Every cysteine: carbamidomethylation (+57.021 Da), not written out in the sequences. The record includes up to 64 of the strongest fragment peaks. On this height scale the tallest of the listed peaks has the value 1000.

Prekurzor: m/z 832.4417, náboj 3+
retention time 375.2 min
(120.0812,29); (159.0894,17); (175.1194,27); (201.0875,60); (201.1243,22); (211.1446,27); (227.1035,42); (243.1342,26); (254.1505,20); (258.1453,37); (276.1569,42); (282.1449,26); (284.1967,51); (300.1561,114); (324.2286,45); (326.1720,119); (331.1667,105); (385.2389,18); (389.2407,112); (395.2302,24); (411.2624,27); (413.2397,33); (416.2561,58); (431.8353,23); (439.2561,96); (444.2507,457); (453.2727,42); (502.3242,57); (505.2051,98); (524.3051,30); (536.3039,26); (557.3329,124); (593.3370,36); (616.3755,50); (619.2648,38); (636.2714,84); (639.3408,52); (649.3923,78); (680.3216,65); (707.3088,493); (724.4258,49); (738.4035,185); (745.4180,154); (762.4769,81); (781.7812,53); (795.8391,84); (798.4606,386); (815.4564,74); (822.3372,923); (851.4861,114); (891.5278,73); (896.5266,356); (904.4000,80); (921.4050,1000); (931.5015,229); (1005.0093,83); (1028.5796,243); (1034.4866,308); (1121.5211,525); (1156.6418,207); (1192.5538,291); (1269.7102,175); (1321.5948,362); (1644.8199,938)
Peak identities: 175.1194 = y1+ +R, 636.2714 = y4+ +NW(+31.99)E, 707.3088 = y5+ +A, 822.3372 = y6+ +D, 921.4050 = y7+ +V, 1034.4866 = y8+ +L, 1121.5211 = y9+ +S, 1192.5538 = y10+ +A, 1321.5948 = y11+ +E, 1644.8199 = y14+ +PLI, 201.0875 = b2+ +EA, 300.1561 = b3+ +V, 413.2397 = b4+ +L, 639.3408 = b6+ +PE, 738.4035 = b7+ +V, 851.4861 = b8+ +L, 505.2051 = y3-NH3+, 282.1449 = b3-H2O+, 395.2302 = b4-H2O+, 201.1243 = internal SL, 211.1446 = internal LP, 227.1035 = internal PE, 243.1342 = internal IE, 284.1967 = internal AVL, 324.2286 = internal LPL, 326.1720 = internal PEV, 439.2561 = internal VLPE, 453.2727 = internal PLIE, 524.3051 = internal PLIEA, 536.3039 = internal PEVLP, 649.3923 = internal PEVLPL, 159.0894 = Imm-W
Plausible peptides:
1) EAVLPEVLPLIEASLVDANW(+31.99)ER (0.90)
Modifications: dioxidation on W20
Chemical formula: C112H179N27O37
Mass error: +3.1 ppm
Bond coverage: 15 of 21
Protein: HEAT repeat-containing protein (BN1205_037700, A0A0F7V611)
Position in protein: 488-509

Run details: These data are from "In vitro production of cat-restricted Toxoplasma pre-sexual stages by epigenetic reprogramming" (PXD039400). Species listed for the study: Homo sapiens and Toxoplasma gondii RH. Recorded for this sample: strain: RH AP2XII-1 mAID / AP2XI-2 mAID; material: infected human foreskin fibroblast cells; genotype: AP2XII-1 and AP2XI-2 conditional double knockdown (auxin-inducible degron); treatment: indole-3-acetic acid (AP2 depletion); time: 48 h; medium: DMEM with 10% fetal bovine serum. Protein cleavage by trypsin. What were the spectra measured on? Q Exactive HF.